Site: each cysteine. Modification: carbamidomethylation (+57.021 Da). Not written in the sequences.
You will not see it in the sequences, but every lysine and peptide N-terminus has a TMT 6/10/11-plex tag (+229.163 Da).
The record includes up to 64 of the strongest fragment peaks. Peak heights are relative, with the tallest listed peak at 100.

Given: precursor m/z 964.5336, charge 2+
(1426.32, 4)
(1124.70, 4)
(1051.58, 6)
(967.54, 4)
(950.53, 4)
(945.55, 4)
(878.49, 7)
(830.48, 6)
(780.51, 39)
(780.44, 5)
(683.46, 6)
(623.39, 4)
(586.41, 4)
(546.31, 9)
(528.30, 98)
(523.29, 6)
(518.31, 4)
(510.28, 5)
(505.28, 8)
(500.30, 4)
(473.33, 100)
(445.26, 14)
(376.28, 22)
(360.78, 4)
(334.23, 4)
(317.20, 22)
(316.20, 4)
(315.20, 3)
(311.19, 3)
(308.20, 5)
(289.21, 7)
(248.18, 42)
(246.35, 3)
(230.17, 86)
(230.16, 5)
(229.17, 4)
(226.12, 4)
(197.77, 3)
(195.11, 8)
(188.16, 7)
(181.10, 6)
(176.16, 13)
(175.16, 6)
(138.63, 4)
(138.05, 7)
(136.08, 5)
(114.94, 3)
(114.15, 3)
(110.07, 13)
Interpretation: SQTPPGVAT[+79.9663]PPIPK
Confidence: good, 95%
PTMs: phosphorylation on T9
Precursor mass error: -3.1 ppm
Intensity explained: 68%
Cleavages seen: 9 of 13
Source protein: Mediator of RNA polymerase II transcription subunit 1 (MED1, Q15648)
Residues: 1049-1062
Organism: Homo sapiens
Order taken from the database: P4-A8
What each peak is: internal-PP (195.11), whole tag (230.17), a1 (289.21), internal-PPI (308.20), b1 (317.20), y1 (376.28), b2 (445.26), y2 (473.33), a3 (518.31), b3-H2O (528.30), b3 (546.31), y3 (586.41), y4 (683.46), y5 (780.51), b7-H2O (878.49), b8 (967.54)

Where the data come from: The sample was taken from Homo sapiens. The digest was prepared with trypsin. Instrument for these spectra: Q Exactive.